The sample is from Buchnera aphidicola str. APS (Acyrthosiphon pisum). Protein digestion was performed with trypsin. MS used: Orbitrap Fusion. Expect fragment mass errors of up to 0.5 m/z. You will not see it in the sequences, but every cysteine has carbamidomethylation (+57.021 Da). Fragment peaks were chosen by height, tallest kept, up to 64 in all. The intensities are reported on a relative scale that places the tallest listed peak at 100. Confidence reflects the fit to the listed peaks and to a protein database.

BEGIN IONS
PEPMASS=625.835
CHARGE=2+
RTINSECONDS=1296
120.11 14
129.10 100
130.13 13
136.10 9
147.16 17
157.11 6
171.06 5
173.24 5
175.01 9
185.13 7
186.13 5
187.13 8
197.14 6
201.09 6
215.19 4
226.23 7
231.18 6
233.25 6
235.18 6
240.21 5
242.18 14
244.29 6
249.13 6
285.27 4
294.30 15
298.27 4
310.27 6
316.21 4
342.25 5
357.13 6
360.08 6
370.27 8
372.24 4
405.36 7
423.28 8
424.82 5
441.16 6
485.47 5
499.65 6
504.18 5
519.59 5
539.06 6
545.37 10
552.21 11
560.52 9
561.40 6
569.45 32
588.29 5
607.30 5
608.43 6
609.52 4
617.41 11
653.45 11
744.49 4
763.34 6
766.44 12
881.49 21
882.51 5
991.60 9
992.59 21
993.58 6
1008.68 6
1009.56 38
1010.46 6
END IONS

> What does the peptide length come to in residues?
It contains 10 residues.

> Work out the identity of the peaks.
147.16 y(1); 294.30 y(2); 423.28 y(3); 552.21 y(4); 653.45 y(5); 766.44 y(6); 881.49 y(7); 1009.56 y(8); 569.45 y(9)++; 242.18 b(2); 370.27 b(3); 129.10 y(1)-H2O; 405.36 y(3)-H2O; 991.60 y(8)-H2O; 992.59 y(8)-NH3; 560.52 y(9)-H2O++; 342.25 a(3); 120.11 immonium F; 882.51 y(7) iso1; 993.58 y(8)-NH3 iso1; 1010.46 y(8) iso1

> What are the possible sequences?
IKQDLTEEFK (99%)

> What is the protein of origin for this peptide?
DNA-directed RNA polymerase subunit beta (rpoB, P57146), residues 956 to 965.